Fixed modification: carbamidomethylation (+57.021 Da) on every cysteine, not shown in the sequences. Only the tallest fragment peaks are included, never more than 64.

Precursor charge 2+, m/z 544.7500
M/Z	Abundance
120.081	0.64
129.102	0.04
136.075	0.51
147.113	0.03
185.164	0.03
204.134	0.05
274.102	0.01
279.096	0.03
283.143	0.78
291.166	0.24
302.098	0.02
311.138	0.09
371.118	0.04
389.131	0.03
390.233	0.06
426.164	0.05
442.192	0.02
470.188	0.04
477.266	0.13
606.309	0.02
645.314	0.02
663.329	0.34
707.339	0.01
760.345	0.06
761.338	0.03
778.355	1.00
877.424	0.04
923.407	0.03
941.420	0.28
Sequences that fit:
1) FYDGESVSGK (good)
PTMs: none | Elemental formula: C48H69N11O18 | Intensity explained: 96% | Bond coverage: 9 of 9 | Taxon: Homo sapiens | Order not fixed by the main ion series: none
Annotated peaks:
m/z 120.081: immonium F
m/z 129.102: y1-18
m/z 136.075: immonium Y
m/z 147.113: y1
m/z 204.134: y2
m/z 274.102: internal-GES
m/z 279.096: internal-YD
m/z 283.143: a2
m/z 291.166: y3
m/z 302.098: internal-DGE
m/z 311.138: b2
m/z 389.131: internal-DGES
m/z 390.233: y4
m/z 426.164: b3
m/z 477.266: y5
m/z 606.309: y6
m/z 645.314: y7-18
m/z 663.329: y7
m/z 760.345: y8-18
m/z 778.355: y8
m/z 923.407: y9-18
m/z 941.420: y9

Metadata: The sample derives from Homo sapiens. The fragmentation method was HCD.